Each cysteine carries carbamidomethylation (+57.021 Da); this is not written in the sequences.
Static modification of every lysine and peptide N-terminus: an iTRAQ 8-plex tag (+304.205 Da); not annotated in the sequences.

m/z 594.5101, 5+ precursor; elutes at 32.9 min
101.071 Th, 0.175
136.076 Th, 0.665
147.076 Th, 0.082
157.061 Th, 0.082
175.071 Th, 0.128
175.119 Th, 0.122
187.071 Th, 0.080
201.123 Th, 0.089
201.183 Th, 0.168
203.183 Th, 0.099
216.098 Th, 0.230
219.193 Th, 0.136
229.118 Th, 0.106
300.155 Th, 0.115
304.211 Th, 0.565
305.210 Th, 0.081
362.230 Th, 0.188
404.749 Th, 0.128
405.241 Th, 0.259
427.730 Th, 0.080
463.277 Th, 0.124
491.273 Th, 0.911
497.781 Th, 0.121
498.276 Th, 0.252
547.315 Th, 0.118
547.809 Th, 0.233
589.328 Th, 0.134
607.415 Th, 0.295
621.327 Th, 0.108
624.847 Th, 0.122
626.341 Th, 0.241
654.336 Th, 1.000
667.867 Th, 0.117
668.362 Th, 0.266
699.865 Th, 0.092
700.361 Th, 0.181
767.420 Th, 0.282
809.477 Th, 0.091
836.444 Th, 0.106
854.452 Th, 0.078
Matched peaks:
mz,ion
175.119,y(1) +R
607.415,y(2) +K
304.211,y(2)++
809.477,y(4) +SN[Deamidated]
405.241,y(4)++
498.276,y(6)++ +AD
547.809,y(7)++ +V
621.327,y(8)++ +M[Oxidation]
700.361,y(10)++ +SA
362.230,b(1) +G
491.273,b(2) +E
654.336,b(3) +Y
767.420,b(4) +L
854.452,b(5) +S
589.328,y(8)-CH4SO++
668.362,y(10)-CH4SO++
836.444,b(5)-H2O
463.277,a(2)
626.341,a(3)
147.076,int(SS-CO)
157.061,int(SS-H2O)
175.071,int(SS)
187.071,int(DA)
201.123,int(LS)
216.098,int(SQ)
229.118,int(LD)
300.155,int(LDA)
101.071,immonium Q
136.076,immonium Y
305.210,intact tag
Best hit: GEYLSSSQLDALSAM[Oxidation]VADSN[Deamidated]KR as its M+1 isotope
Confidence: 0.90
Lower-ranked matches: none in contention
Mods: oxidation on M15 and deamidation on N20; Formula: C111[13C]14H207N33[15N]2O45S; Species: Microcystis aeruginosa

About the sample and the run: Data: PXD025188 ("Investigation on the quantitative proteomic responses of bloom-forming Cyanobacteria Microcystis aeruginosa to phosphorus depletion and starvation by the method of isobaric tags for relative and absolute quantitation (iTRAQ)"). Sample source (organism): Microcystis aeruginosa. Cells ground in liquid nitrogen, TCA/acetone precipitation, SDT lysis, FASP trypsin digestion, 8-plex iTRAQ labelling, pooled, SCX fractionation into 15 fractions, C18 nanoLC-MS/MS (60 min) on Q Exactive, positive mode, top-10 HCD. Peptides were generated by digestion with trypsin. Setup: Q Exactive HF, HCD.